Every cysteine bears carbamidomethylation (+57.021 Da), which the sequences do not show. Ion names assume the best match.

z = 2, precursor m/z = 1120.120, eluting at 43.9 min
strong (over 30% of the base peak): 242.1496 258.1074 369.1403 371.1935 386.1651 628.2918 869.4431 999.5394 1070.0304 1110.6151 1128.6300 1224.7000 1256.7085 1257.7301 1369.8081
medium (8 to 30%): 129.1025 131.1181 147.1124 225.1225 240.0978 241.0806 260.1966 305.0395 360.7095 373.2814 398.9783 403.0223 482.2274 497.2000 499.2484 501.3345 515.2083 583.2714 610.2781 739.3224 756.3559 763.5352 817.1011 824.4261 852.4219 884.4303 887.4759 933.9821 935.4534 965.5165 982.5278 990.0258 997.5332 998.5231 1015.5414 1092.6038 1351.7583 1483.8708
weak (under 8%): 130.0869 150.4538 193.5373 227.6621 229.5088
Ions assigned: 147.1124: y1 +K, 260.1966: y2 +L, 373.2814: y3 +L, 501.3345: y4 +Q, 887.4759: y7 +EQE, 1015.5414: y8 +Q, 1128.6300: y9 +L, 1256.7085: y10 +K, 1369.8081: y11 +L, 1224.7000: b10, 933.9821: b15^2+, 129.1025: y1-H2O, 130.0869: y1-NH3, 997.5332: y8-H2O, 998.5231: y8-NH3, 1110.6151: y9-H2O, 852.4219: b7-H2O, 965.5165: b8-H2O, 371.1935: int(LQE), 386.1651: int(QEQ), 499.2484: int(LQEQ), 515.2083: int(QEQE)
Candidates, best first:
#1 (ac)-EQERTLALKLQEQEQLLK, very high
Calculated monoisotopic mass: 2238.2220 Da | Matched intensity: 43% | Protein match: Guanylate-binding protein 1 (GBP1, P32455) | Species: Homo sapiens | Precursor neutral mass: 2238.225 Da | Order not shown by the fragments: E1-A7, E12-E14

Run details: The sample was sourced from Homo sapiens. Proteolytic enzyme: trypsin. Ion dissociation was performed by HCD.